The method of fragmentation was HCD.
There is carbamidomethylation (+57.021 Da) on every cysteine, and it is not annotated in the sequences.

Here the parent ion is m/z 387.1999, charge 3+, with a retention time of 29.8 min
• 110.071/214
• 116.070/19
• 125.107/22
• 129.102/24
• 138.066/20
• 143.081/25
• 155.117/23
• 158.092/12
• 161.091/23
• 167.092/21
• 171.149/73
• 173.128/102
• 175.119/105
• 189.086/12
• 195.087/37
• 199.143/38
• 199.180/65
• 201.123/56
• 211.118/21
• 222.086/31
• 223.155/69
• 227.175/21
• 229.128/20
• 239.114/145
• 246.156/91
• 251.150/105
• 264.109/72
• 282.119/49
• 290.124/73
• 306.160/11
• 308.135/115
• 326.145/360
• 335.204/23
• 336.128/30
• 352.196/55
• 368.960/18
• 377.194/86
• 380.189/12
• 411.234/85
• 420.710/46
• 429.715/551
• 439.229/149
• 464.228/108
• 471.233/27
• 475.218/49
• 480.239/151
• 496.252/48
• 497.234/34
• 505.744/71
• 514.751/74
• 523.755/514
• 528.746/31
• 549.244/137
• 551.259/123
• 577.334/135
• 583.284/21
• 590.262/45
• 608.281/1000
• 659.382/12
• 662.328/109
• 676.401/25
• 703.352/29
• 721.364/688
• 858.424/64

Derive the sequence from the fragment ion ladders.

The 3+ precursor at m/z 387.1999 corresponds to a neutral mass of 1158.578 Da.

y series, C-terminal end first, starting from the mass of water plus a proton (19.018):
y1 175.119: +156.101 = R
y2 246.156: +71.037 = A
y3 377.194: +131.038 = M
y4 464.228: +87.034 = S
y5 551.259: +87.031 = S
y6 608.281: +57.022 = G
y7 721.364: +113.083 = L/I
y8 858.424: +137.060 = H
From the end of the y ladder to the whole peptide (MH+): 301.16 = an unread stretch

Series: b; read from: N-terminus; start: a proton (1.007):
b2 201.123: +200.116 = a gap that fits L/I + S, or T + V (order open)
b4 439.229: +238.106 = a gap that fits H + T (order open)

From b 201.123, y 858.424 and the neutral mass: 101.05 = T

Partial sequence: [200.116 Da]THLGSSMAR. Each L may be isoleucine.

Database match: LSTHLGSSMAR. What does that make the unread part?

LS accounts for the 200.116 gap (calc. 200.116).
Calculated mass 1158.582 Da; observed 1158.578 Da.

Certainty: 0.99
Assignments:
175.119,y1
246.156,y2
377.194,y3
464.228,y4
551.259,y5
608.281,y6
721.364,y7
858.424,y8
429.715,y8++
480.239,y9++
523.755,y10++
201.123,b2
439.229,b4
158.092,y1-NH3
229.128,y2-NH3
703.352,y7-H2O
420.710,y8-H2O++
471.233,y9-H2O++
514.751,y10-H2O++
173.128,a2
411.234,a4
161.091,int ST-CO
189.086,int ST
211.118,int TH-CO
223.155,int HL-CO
239.114,int TH
251.150,int HL
308.135,int STH-H2O
326.145,int STH
352.196,int THL
110.071,Imm-H